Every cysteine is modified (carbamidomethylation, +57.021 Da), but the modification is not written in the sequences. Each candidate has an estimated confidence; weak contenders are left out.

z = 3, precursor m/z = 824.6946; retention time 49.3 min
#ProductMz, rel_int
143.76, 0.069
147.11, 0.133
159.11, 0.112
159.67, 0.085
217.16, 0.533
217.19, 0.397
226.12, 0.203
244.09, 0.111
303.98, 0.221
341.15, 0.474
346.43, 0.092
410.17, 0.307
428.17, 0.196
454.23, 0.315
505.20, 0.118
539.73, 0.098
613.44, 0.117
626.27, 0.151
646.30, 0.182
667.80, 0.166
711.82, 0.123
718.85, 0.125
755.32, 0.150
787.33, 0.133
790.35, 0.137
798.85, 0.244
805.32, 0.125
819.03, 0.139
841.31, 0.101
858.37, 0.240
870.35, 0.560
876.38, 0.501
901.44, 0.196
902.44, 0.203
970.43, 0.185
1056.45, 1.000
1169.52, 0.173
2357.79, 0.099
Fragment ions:
1056.45  y10
870.35  y8
876.38  b8
341.15  int. PQD
454.23  y4
798.85  y15++
858.37  b8-H2O
226.12  int. PQ
428.17  int. PQDS
1169.52  y11
626.27  y6
755.32  y7
790.35  y15-NH3++
147.11  y1
787.33  b7-H2O
244.09  int. QD
Proposed peptides:
* EEITM[+15.9949]QGAPQDSISVDEGDGYSK, probability 90%
Monoisotopic mass: 2471.0646 Da
Explained intensity: 55%
Bond coverage: 8 of 22
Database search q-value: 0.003
Neutral mass: 2471.062 Da
Order not shown by the fragments: E1-A8, P9-S12, S14-V15, G18-D19, G20-S22

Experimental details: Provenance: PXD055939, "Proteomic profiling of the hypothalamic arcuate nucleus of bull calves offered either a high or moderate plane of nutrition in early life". Source organism: Bos taurus. Recorded for this sample: material: hypothalamic arcuate nucleus. Proteolysis was carried out with trypsin. Instrument = Q Exactive HF; fragmentation = HCD.